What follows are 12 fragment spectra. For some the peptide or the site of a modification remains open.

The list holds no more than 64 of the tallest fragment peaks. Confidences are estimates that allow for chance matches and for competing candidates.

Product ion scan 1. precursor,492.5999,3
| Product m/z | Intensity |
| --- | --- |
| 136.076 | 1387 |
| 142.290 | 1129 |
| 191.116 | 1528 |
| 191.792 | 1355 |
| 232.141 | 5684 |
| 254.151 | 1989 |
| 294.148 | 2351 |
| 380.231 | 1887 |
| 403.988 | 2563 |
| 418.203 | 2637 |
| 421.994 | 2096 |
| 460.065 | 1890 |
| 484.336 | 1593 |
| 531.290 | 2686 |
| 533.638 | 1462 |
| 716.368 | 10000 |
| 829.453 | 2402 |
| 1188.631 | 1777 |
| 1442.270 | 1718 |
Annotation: y7 = 716.368, y2 = 232.141, y5 = 531.290, y4 = 418.203, y8 = 829.453, imm(Y) = 136.076
Rank 1: EAVYALLGQLADGR [high]
Monoisotopic mass: 1474.7780 Da
Explained intensity: 52%
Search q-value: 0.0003
Residues the ladder does not order: E1-L6, G8-Q9, A11-D12, G13-R14

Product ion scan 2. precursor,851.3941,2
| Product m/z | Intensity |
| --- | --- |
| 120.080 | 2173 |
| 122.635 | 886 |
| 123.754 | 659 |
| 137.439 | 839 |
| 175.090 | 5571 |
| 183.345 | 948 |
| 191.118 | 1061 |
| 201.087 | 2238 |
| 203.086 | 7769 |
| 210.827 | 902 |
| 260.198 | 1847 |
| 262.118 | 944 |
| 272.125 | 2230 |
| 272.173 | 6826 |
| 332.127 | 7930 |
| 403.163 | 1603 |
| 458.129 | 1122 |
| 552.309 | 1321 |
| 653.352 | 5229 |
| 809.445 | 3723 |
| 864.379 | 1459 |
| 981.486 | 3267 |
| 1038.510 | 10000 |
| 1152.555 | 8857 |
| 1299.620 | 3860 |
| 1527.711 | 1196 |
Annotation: y10 = 1038.510, y11 = 1152.555, b3 = 332.127, b2 = 203.086, a2 = 175.090, y5 = 653.352, y12 = 1299.620, y7 = 809.445, y9 = 981.486, internal-AE = 201.087, internal-AEA = 272.125, imm(F) = 120.080, y2 = 260.198, b4 = 403.163, y4 = 552.309, internal-FN = 262.118
Rank 1: MAEAFNGGDGVTYELK [very high]
Monoisotopic mass: 1700.7716 Da
Explained intensity: 81%
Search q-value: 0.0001
Residues the ladder does not order: M1-A2, G8-D9, G10-V11, Y13-E14, L15-K16

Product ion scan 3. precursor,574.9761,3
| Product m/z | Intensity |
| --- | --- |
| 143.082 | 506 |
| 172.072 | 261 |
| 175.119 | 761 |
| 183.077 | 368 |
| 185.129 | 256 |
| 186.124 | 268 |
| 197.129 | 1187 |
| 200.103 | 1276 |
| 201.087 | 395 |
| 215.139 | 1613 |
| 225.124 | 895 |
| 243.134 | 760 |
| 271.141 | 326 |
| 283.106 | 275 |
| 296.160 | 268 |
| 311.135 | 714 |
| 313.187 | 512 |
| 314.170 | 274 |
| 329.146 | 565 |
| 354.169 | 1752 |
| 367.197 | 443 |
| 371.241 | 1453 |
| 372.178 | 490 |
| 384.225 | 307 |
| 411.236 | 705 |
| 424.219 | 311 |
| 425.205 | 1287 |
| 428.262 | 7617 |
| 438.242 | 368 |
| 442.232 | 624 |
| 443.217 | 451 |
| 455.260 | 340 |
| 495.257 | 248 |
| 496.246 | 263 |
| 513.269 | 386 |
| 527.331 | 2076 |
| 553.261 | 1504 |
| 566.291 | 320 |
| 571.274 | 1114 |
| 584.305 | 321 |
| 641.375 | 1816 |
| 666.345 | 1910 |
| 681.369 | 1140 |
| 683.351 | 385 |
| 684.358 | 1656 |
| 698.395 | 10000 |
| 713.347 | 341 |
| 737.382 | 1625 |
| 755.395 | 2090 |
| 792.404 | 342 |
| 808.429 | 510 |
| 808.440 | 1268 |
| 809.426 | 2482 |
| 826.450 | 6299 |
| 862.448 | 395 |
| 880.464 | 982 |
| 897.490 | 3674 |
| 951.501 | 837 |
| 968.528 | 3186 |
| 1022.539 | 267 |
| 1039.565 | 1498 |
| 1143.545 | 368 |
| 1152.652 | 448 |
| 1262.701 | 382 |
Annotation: y7 = 698.395, y4 = 428.262, y8 = 826.450, y9 = 897.490, y10 = 968.528, y8-NH3 = 809.426, b7 = 755.395, y5 = 527.331, b6-H2O = 666.345, y6 = 641.375, b3-H2O = 354.169, b6 = 684.358, b7-H2O = 737.382, a2 = 215.139, b5-H2O = 553.261, y11 = 1039.565, y3 = 371.241, b4-H2O = 425.205, internal-AQ = 200.103, internal-PV = 197.129, y7-NH3 = 681.369, b5 = 571.274, y9-NH3 = 880.464, b2-H2O = 225.124, y10-NH3 = 951.501, y1 = 175.119, b2 = 243.134, internal-EAQ-H2O = 311.135, y4-NH3 = 411.236, internal-LEAQ = 442.232, internal-EAQ = 329.146, internal-AQL = 313.187, b8-H2O = 808.429, internal-AA = 143.082, b3 = 372.178, b4 = 443.217, y12 = 1152.652, internal-EA = 201.087, internal-EA-H2O = 183.077, internal-AAQ = 271.141, internal-AQLA = 384.225, internal-LEA = 314.170, internal-LEA-H2O = 296.160, y3^2+ = 186.124, y11-NH3 = 1022.539, internal-GN = 172.072, internal-LA = 185.129
Rank 1: ELEAQLAAAQGNVGPVR [very high]
Monoisotopic mass: 1721.9060 Da
Explained intensity: 91%
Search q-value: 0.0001
Residues the ladder does not order: E1-L2, P15-V16

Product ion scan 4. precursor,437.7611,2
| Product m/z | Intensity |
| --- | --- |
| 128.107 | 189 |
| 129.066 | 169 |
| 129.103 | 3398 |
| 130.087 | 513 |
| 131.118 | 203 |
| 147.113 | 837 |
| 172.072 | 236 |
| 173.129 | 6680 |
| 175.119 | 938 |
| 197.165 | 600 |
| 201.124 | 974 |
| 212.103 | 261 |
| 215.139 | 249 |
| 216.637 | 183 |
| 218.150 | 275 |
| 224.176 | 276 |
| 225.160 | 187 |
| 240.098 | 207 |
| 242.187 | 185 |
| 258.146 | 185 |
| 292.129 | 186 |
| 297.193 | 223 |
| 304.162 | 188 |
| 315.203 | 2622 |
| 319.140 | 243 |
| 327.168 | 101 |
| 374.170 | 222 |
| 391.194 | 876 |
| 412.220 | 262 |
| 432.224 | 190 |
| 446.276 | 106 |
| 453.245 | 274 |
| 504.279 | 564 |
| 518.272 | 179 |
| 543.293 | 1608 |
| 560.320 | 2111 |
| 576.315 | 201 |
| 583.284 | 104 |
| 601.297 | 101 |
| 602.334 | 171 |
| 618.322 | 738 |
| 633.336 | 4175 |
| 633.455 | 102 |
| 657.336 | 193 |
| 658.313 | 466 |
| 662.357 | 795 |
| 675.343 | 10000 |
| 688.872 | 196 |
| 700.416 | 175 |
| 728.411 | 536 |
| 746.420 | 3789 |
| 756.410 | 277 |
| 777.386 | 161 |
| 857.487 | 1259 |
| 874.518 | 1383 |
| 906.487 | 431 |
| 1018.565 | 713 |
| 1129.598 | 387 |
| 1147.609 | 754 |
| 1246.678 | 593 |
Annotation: y6 = 633.336, y7 = 746.420, y1-H2O = 129.103, y3 = 315.203, b5 = 560.320, b5-NH3 = 543.293, p = 874.518, y2-NH3 = 201.124, y1 = 147.113, b7 = 728.411, y1-NH3 = 130.087, b2-H2O = 224.176, y2 = 218.150, y4-NH3 = 412.220, internal-GFN = 319.140, y3-H2O = 297.193, y5 = 576.315, internal-LGFN = 432.224, b2-NH3 = 225.160, b2 = 242.187, a7 = 700.416, b4 = 446.276
Rank 1: KLGFNPAK [very high]
Monoisotopic mass: 873.5072 Da
Explained intensity: 45%
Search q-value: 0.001
Residues the ladder does not order: none

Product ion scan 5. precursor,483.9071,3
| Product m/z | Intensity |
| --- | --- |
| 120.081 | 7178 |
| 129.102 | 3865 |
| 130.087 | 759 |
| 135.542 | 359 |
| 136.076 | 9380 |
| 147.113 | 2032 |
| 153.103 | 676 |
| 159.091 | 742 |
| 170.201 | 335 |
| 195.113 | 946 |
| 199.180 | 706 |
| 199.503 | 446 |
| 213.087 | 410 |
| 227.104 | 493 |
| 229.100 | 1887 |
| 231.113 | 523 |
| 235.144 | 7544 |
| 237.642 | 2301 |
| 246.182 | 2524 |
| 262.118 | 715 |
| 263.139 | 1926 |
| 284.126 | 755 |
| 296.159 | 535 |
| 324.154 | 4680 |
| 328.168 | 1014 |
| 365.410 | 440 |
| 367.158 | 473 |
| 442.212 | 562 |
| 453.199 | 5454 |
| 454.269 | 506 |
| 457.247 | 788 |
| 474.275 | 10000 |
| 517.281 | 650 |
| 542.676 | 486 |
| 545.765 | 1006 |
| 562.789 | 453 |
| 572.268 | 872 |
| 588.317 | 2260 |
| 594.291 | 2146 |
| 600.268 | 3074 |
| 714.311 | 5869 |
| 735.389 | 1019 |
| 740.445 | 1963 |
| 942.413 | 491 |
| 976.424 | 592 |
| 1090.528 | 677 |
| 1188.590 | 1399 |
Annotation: y4 = 474.275, imm(Y) = 136.076, a2 = 235.144, imm(F) = 120.081, internal-PPEEFN = 714.311, internal-PPEE = 453.199, internal-PPE = 324.154, y1-H2O = 129.102, internal-PPEEF = 600.268, y2 = 246.182, y4^2+ = 237.642, y5 = 588.317, y10^2+ = 594.291, y1 = 147.113, b2 = 263.139, internal-PM = 229.100, y6 = 735.389, internal-PMV = 328.168, y9^2+ = 545.765, internal-PP = 195.113, b4 = 457.247, y1-NH3 = 130.087, internal-FN = 262.118, y9 = 1090.528, internal-NPMV = 442.212, internal-PE = 227.104
Rank 1: YVPPEEFNPMVK [very high]
Monoisotopic mass: 1448.7010 Da
Explained intensity: 85%
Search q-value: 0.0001
Residues the ladder does not order: Y1-V2, P9-M10

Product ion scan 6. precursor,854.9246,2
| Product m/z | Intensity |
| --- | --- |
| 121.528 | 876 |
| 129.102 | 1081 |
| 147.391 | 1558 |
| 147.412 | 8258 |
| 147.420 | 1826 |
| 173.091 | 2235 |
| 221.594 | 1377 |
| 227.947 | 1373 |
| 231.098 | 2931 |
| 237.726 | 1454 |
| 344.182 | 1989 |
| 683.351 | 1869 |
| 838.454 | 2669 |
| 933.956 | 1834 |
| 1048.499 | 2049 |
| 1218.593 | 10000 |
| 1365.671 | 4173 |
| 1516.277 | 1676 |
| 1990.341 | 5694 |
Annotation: y11 = 1218.593, y12 = 1365.671, b2 = 231.098, y9 = 1048.499, b3 = 344.182, y1-H2O = 129.102
Rank 1: TELFGLEDSDDALRK [high]
Monoisotopic mass: 1707.8315 Da
Explained intensity: 40%
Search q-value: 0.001
Residues the ladder does not order: T1-E2, G5-L6, E7-K15

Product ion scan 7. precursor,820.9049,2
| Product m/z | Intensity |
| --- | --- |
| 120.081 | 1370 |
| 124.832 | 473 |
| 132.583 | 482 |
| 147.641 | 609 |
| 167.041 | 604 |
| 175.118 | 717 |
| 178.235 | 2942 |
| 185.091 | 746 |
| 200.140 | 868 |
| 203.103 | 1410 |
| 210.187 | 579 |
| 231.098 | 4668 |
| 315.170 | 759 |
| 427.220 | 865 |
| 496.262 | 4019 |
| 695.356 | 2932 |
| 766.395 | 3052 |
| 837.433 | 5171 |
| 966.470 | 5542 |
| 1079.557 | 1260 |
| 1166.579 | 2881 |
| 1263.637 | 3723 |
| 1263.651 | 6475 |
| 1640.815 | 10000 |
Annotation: y12 = 1263.651, y9 = 966.470, y8 = 837.433, b2 = 231.098, y4 = 496.262, y7 = 766.395, y6 = 695.356, y11 = 1166.579, a2 = 203.103, imm(F) = 120.081, y10 = 1079.557, internal-PSLE = 427.220, internal-PS = 185.091, y1 = 175.118
Rank 1: TEFPSLEAAAQPSHR [very high]
Monoisotopic mass: 1639.7954 Da
Explained intensity: 66%
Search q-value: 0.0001
Residues the ladder does not order: T1-E2, A10-Q11, P12-H14

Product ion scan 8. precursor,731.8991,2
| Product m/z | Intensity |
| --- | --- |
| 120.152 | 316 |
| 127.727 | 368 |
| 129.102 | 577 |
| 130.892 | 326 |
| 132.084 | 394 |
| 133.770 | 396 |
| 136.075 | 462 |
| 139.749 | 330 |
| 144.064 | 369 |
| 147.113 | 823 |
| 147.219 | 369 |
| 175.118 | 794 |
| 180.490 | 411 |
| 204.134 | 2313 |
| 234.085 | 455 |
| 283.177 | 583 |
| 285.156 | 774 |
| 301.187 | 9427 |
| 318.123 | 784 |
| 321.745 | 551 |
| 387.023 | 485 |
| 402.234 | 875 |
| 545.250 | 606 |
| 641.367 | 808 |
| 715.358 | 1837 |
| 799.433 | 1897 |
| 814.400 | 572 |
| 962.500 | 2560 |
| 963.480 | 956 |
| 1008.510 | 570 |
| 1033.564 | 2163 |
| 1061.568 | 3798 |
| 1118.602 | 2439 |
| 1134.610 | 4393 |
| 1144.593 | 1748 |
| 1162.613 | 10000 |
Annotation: b10 = 1162.613, y3 = 301.187, b9 = 1061.568, b8 = 962.500, y2 = 204.134, a9 = 1033.564, b7 = 799.433, b10-H2O = 1144.593, y4 = 402.234, y1 = 147.113, b5 = 641.367, y3-H2O = 283.177, y1-H2O = 129.102, imm(Y) = 136.075
Rank 1: RLLEETGYVTPGK [very high]
Monoisotopic mass: 1461.7827 Da
Explained intensity: 67%
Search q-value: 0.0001
Residues the ladder does not order: R1-E5, T6-G7

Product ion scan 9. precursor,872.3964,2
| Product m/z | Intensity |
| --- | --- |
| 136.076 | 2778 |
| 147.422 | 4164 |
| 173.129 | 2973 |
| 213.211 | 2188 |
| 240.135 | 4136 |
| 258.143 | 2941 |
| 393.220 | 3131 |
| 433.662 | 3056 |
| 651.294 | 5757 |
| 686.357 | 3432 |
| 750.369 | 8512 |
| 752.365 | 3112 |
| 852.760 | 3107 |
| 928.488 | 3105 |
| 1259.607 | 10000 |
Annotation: y6 = 750.369, y5 = 651.294, b3-H2O = 240.135, y6-CH4SO = 686.357, y8-CH4SO = 928.488, a2 = 173.129, b3 = 258.143, imm(Y) = 136.076
Rank 1: LSGYSEDEIVNQSM[Oxidation]R [low]

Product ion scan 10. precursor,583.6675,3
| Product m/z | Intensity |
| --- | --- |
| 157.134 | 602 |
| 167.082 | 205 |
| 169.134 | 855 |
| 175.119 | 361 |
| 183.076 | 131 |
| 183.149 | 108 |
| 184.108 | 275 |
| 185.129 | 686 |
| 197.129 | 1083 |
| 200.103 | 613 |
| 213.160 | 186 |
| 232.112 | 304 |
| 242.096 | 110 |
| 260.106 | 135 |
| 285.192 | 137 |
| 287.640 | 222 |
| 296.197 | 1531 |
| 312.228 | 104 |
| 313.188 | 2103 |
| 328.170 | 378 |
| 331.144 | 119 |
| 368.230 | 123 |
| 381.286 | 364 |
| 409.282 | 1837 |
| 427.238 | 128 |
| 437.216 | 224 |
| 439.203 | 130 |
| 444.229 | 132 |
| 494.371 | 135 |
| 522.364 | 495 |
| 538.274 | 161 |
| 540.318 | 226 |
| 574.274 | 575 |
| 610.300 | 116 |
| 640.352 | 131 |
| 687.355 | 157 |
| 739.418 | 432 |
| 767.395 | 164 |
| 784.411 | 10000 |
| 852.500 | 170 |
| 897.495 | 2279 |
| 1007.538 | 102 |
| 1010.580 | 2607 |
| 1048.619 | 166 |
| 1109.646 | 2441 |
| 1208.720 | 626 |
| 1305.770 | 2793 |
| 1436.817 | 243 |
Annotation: y6 = 784.411, y11 = 1305.770, y8 = 1010.580, y9 = 1109.646, y7 = 897.495, b3 = 313.188, internal-PVVL = 409.282, internal-PVV = 296.197, internal-PV = 197.129, internal-PV-CO = 169.134, b2 = 185.129, y10 = 1208.720, internal-AQ = 200.103, a2 = 157.134, y4 = 574.274, internal-PVVLI = 522.364, b7 = 739.418, internal-MPV = 328.170, y1 = 175.119, internal-QM-CO = 232.112, y12 = 1436.817, y3 = 437.216, y4^2+ = 287.640, internal-VL = 213.160, b8 = 852.500, y5 = 687.355, a3 = 285.192, internal-QM = 260.106, b4 = 444.229, b6 = 640.352, internal-MPVV = 427.238, internal-AQM = 331.144, internal-PIHFD = 610.300, internal-VVL = 312.228
Rank 1: IAQMPVVLIPIHFDR [very high]
Monoisotopic mass: 1747.9807 Da
Explained intensity: 94%
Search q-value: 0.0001
Residues the ladder does not order: I1-A2, F13-D14

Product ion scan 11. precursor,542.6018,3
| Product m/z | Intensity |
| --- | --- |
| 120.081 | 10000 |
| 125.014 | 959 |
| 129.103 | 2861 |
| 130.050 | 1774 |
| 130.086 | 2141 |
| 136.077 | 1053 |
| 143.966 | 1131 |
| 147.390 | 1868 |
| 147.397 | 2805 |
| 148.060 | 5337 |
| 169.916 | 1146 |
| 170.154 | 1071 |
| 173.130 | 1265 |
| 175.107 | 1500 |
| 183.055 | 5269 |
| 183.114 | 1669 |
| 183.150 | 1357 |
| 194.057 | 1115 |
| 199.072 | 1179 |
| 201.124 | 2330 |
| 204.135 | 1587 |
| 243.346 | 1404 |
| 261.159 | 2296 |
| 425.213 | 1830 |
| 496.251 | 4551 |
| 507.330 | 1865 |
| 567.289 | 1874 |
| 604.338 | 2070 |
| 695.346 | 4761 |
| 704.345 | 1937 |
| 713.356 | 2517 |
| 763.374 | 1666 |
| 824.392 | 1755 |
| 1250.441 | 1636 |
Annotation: imm(F) = 120.081, y6 = 695.346, y4 = 496.251, b6-H2O = 713.356, a2 = 201.124, y5 = 567.289, y3 = 425.213, y7 = 824.392, imm(Y) = 136.077
Rank 1: EVFQNIAEQAASYR [high]
Monoisotopic mass: 1624.7845 Da
Explained intensity: 39%
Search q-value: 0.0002
Residues the ladder does not order: E1-A7, S12-R14

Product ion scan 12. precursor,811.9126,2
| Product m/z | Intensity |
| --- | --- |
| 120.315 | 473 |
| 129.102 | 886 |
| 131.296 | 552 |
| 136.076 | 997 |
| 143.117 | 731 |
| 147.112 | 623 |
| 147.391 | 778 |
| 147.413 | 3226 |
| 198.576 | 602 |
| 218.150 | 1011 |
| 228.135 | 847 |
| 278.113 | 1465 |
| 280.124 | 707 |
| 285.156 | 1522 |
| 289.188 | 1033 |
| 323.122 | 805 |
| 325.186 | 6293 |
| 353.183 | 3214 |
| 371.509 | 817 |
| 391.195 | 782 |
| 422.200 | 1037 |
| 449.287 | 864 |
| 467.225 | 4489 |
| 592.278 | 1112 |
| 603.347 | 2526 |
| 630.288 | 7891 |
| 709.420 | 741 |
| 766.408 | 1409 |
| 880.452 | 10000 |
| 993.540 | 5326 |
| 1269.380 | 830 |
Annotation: y8 = 880.452, b6 = 630.288, a4 = 325.186, y9 = 993.540, b5 = 467.225, b4 = 353.183, y6 = 603.347, internal-GLN = 285.156, internal-NY = 278.113, y7 = 766.408, y3 = 289.188, y2 = 218.150, imm(Y) = 136.076, y1-H2O = 129.102, internal-LN = 228.135, internal-LNY = 391.195, y1 = 147.112
Rank 1: [Gln->pyro-Glu]-QAGLNYINYSNIAAK [very high]
Monoisotopic mass: 1621.8100 Da
Explained intensity: 79%
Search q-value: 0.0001
Residues the ladder does not order: Q1-L4, S10-I12

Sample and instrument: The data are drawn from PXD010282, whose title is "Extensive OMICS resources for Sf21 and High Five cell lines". Organisms in this study: Spodoptera frugiperda and Trichoplusia ni. Proteins were cut into peptides with trypsin. Note that fragments of known charge are reported as if singly charged.